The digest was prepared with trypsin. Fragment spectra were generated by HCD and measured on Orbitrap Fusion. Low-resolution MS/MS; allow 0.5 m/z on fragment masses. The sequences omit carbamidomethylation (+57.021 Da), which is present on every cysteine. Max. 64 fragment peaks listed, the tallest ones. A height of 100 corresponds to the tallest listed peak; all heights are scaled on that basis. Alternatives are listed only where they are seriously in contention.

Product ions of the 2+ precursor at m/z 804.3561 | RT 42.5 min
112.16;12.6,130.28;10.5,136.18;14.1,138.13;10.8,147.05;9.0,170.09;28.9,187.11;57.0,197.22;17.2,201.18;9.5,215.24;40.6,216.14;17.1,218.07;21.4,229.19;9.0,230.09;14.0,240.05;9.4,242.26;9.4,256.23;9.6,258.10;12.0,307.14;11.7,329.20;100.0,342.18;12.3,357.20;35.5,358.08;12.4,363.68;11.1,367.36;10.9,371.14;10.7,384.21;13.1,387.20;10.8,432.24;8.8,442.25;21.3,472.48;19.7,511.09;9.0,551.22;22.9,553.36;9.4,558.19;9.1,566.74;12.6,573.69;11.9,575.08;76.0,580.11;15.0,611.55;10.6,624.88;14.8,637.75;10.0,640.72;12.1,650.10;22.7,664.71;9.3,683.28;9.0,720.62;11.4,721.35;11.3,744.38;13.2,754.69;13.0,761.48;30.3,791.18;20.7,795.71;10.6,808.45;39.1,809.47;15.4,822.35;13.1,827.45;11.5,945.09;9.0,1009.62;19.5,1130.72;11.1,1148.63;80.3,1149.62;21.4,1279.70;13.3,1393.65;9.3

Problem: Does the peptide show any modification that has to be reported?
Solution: Nope.

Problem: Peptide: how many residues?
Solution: 14 residues in total.

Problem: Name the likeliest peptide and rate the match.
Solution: TINMPNDATVEDCK (confident, 99%)

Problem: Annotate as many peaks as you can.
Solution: y1 at 147.05, y2 at 307.14, y4 at 551.22, y5 at 650.10, y7 at 822.35, y10 at 1148.63, y10^2 at 575.08, y11 at 1279.70, y12 at 1393.65, b2 at 215.24, b3 at 329.20, b2-H2O at 197.22, b4-H2O at 442.25, a2 at 187.11, a4 at 432.24, precursor-H2O^2 at 795.71, y10 isotope at 1149.62

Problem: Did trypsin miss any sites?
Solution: No missed cleavages.